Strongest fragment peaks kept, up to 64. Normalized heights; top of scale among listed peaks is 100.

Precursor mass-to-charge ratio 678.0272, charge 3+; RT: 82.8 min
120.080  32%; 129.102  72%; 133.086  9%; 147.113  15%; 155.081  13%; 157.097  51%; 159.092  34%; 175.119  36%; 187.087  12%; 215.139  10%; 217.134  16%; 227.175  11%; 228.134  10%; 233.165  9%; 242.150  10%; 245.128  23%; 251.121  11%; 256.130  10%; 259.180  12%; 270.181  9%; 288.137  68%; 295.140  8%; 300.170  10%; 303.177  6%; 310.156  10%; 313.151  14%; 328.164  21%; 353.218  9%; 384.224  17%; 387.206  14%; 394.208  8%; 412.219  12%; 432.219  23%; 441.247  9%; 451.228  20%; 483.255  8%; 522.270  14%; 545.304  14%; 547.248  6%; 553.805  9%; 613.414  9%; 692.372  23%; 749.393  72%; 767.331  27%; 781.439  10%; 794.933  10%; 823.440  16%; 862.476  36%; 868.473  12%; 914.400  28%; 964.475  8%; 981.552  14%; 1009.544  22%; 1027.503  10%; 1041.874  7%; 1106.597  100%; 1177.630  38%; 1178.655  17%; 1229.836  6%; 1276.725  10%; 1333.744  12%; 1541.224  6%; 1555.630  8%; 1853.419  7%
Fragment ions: imm F 120.08, a1 129.10, internal-GP 155.08, b1 157.10, y1 175.12, internal-PF-CO 217.13, internal-GVA 228.13, internal-IQ 242.15, internal-PF 245.13, internal-PGT 256.13, b2 288.14, internal-GPGT 313.15, b3 387.21, internal-PGTGV 412.22, y3 432.22, internal-PGTGVA 483.26, y4 545.30, y9²⁺ 553.81, y5 692.37, y6 749.39, y15²⁺ 794.93, y16²⁺ 823.44, y7 862.48, y8 1009.54, y9 1106.60, y10 1177.63
Sequence: [+43.0058]-IMVGPGTGVAPFIGFIQER (prob. 99%)
Formula: C93H146N24O25S
Monoisotopic mass: 2031.0612 Da
Cleavages seen: 13 of 18
Measured neutral mass: 2031.060 Da

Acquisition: organism=Homo sapiens. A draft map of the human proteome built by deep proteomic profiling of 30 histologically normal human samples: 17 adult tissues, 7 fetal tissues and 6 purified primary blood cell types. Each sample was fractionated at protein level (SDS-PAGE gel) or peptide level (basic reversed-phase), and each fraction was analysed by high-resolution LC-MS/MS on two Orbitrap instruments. Sample conditions: clinical group: histologically normal; time: adult; material: monocytes; extract: basic reversed-phase peptide fractionation; method: basic reversed-phase fractionation, LTQ Orbitrap Elite; fraction: 06. Ion dissociation was performed by HCD.